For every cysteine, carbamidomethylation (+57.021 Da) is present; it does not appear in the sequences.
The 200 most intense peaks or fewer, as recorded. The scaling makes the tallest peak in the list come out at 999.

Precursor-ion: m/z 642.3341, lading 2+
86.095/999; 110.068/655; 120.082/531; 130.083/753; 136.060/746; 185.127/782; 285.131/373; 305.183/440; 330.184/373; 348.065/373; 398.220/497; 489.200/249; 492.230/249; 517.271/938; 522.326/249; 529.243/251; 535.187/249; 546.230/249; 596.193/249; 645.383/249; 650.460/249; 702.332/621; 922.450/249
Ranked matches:
* LALFHGQPDSAK (prob. 90%)
Chemical formula: C58H90N16O17; Theoretical neutral mass: 1282.6670 Da; Precursor error: -10.4 ppm; Share of listed intensity explained: 45%; Backbone bonds with an ion: 4 of 11; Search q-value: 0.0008; Precursor neutral mass: 1282.654 Da; Residues the ladder does not order: L1-A2, L3-H5, G6-Q7, P8-D9, S10-K12
Fragment assignments: 305.183: y3; 517.271: y5; 702.332: y7; 185.127: b2; 398.220: internal LFH; 86.095: imm(L/I); 120.082: imm(F)

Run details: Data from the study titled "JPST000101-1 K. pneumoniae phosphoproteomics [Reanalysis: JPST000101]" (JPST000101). The sample comes from Klebsiella pneumoniae. Experimental condition: extract: phosphopeptide enrichment. Proteolytic enzyme: trypsin. The instrument was TripleTOF 5600.